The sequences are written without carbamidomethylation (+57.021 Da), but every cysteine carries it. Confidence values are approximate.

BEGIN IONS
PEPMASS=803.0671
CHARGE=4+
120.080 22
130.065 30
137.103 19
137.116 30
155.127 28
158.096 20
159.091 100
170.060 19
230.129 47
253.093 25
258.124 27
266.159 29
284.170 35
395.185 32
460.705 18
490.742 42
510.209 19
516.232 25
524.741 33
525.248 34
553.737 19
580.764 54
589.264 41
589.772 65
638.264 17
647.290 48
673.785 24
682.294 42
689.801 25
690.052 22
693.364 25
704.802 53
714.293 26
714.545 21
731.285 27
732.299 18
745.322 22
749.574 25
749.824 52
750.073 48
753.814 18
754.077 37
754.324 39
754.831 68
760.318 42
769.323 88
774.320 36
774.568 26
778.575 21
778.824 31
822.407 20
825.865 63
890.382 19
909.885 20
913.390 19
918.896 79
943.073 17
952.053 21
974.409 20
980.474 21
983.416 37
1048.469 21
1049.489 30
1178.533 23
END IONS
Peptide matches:
1. WAHDK[Label:13C(6)15N(2)]FS[Phospho]GEEGEIEDDES[Phospho]GTENR[Label:13C(6)15N(4)]EEK[Label:13C(6)15N(2)]: 98%
Formula: C107[13C]18H185N27[15N]8O59P2
Source protein: Thyroid hormone receptor-associated protein 3 (THRAP3, Q9Y2W1)
Order not fixed by the main ion series: W1-A2, K5-E12, I13-S18, G19-T20, N22-E24
Identified fragments: 155.13 -> y1, 284.17 -> y2, 693.36 -> y5, 822.41 -> y6, 980.47 -> y8, 490.74 -> y8^2, 258.12 -> b2, 395.19 -> b3, 510.21 -> b4, 731.29 -> b12^2, 137.12 -> y1-H2O, 266.16 -> y2-H2O, 1049.49 -> y9-H3PO4, 525.25 -> y9-H3PO4^2, 1178.53 -> y10-H3PO4, 589.77 -> y10-H3PO4^2, 647.29 -> y11-H3PO4^2, 704.80 -> y12-H3PO4^2, 769.32 -> y13-H3PO4^2, 825.87 -> y14-H3PO4^2, 890.38 -> y15-H3PO4^2, 918.90 -> y16-H3PO4^2, 983.42 -> y17-H3PO4^2, 1048.47 -> b9-H3PO4, 524.74 -> b9-H3PO4^2, 589.26 -> b10-H3PO4^2, 682.29 -> b12-H3PO4^2, 778.82 -> b13-H2O^2, 230.13 -> a2, 778.58 -> p-H3PO4^4, 253.09 -> int. HD, 120.08 -> F immonium, 159.09 -> W immonium

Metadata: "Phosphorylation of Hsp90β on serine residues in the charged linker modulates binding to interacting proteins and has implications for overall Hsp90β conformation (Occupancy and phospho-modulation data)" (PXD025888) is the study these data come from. In terms of species, the sample is from Homo sapiens. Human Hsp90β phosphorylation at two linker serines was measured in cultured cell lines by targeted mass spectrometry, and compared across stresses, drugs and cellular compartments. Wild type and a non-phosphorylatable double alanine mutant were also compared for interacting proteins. Data acquired on Orbitrap Fusion.